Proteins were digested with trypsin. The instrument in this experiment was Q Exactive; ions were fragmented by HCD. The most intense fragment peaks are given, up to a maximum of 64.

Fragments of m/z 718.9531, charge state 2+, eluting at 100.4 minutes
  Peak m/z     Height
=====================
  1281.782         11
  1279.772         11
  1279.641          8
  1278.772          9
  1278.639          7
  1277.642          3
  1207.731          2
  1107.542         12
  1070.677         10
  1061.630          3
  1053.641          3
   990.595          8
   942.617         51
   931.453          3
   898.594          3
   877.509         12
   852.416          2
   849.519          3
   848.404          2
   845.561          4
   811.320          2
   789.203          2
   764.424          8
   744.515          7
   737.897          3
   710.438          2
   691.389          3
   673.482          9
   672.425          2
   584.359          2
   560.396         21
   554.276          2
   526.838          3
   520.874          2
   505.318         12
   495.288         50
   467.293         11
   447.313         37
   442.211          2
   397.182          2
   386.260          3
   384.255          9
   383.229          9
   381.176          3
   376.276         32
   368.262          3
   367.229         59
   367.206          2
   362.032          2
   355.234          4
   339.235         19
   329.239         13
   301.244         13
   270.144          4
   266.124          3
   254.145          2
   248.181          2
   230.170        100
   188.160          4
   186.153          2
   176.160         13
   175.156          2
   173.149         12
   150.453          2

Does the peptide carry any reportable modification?
Yes, the following: a TMT 6/10/11-plex tag on the N-terminus and a TMT 6/10/11-plex tag on K9.

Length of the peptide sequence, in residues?
Length: 9 residues.

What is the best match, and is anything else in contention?
(+229.16)-HQPTAIIAK(+229.16), high, 99%

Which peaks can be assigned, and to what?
{"230.170": "cleaved tag", "270.144": "PTA internal", "339.235": "a1", "367.229": "b1", "376.276": "y1", "383.229": "PTAI internal", "447.313": "y2", "467.293": "a2", "495.288": "b2", "526.838": "y8-H2O^2", "560.396": "y3", "673.482": "y4", "710.438": "precursor-NH3^2", "744.515": "y5", "764.424": "b5", "845.561": "y6", "849.519": "a6", "877.509": "b6", "942.617": "y7", "990.595": "b7", "1053.641": "y8-NH3", "1061.630": "b8", "1070.677": "y8"}

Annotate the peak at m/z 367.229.
The peak at m/z 367.229 is the ion b1, which here means the first residue (H), charge 1+.

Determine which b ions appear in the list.
b1, b2, b5, b6, b7 and b8.

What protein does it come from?
Transketolase (TKT, P29401), residues 233 to 241.

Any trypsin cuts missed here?
The peptide contains none.